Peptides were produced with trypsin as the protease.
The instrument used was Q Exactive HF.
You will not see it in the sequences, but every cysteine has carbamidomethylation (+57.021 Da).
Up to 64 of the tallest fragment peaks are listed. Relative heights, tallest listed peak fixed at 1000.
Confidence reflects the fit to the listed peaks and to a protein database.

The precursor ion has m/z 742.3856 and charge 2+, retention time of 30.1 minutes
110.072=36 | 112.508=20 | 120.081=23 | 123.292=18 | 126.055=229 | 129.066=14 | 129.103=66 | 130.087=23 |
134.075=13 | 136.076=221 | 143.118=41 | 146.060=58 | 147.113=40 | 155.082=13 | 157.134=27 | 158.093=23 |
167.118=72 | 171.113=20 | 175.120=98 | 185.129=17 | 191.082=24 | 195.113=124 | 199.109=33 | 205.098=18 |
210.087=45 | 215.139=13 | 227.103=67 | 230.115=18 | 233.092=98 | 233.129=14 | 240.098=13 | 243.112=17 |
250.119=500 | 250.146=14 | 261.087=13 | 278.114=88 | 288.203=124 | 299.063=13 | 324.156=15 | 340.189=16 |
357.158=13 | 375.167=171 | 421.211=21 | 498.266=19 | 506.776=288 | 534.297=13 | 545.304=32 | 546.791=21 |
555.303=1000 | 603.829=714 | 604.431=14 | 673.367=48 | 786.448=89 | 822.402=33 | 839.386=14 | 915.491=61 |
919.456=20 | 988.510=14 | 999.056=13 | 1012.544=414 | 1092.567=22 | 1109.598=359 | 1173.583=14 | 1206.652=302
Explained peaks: 175.120 y1; 288.203 y2; 545.304 y4; 673.367 y5; 786.448 y6; 915.491 y7; 1012.544 y8; 506.776 y8²⁺; 1109.598 y9; 555.303 y9²⁺; 1206.652 y10; 603.829 y10²⁺; 278.114 b2; 375.167 b3; 158.093 y1-NH3; 498.266 y8-NH3²⁺; 1092.567 y9-NH3; 546.791 y9-NH3²⁺; 261.087 b2-NH3; 357.158 b3-H2O; 250.119 a2; 167.118 internal PP-CO; 195.113 internal PP; 199.109 internal PE-CO; 227.103 internal PE; 324.156 internal PPE; 340.189 internal PEL; 421.211 internal PPPE; 534.297 internal PPPEL; 136.076 immonium Y
Best hit: NYPPPELQQELR
Confidence: 0.99
Other possibilities: nothing close
Modified residues: none
Elemental formula: C66H102N18O21
Calculated mass: 1482.7467 Da
Precursor error: +6.7 ppm
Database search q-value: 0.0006
Precursor neutral mass: 1482.757 Da